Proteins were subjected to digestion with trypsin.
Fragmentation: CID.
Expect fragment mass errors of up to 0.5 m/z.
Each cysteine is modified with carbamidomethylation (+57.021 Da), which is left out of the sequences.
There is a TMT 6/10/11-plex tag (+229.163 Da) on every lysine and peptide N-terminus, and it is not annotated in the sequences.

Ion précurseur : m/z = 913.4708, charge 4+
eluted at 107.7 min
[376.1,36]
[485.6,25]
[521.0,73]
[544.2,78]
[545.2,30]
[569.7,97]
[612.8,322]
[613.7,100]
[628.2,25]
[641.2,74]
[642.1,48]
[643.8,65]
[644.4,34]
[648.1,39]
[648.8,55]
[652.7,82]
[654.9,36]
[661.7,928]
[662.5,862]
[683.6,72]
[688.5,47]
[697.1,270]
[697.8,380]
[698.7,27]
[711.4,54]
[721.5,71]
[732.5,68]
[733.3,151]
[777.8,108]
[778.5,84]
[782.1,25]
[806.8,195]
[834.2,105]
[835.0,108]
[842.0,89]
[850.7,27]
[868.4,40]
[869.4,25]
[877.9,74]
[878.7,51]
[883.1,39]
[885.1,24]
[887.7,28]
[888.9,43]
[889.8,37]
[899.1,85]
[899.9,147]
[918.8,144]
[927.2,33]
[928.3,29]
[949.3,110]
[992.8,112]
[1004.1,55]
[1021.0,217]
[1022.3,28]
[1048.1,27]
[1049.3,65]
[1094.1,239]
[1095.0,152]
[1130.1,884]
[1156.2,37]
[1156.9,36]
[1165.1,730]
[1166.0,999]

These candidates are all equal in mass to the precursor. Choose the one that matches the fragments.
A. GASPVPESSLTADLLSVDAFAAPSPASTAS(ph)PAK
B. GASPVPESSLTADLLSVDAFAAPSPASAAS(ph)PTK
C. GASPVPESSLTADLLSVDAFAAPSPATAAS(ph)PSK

Best fit: A

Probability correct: 95%
Peaks accounted for: [(376.1, "y1"), (569.7, "y9²⁺"), (612.8, "y11-H3PO4²⁺"), (697.8, "y12²⁺"), (711.4, "y4"), (806.8, "y14²⁺"), (842.0, "y15²⁺"), (850.7, "y16-H3PO4²⁺"), (877.9, "b16²⁺"), (899.9, "y16²⁺ or y17-H3PO4²⁺"), (949.3, "y17²⁺"), (992.8, "y18²⁺"), (1021.0, "b19²⁺"), (1049.3, "y19²⁺"), (1094.1, "b20²⁺"), (1130.1, "b21²⁺"), (1165.1, "b22²⁺")]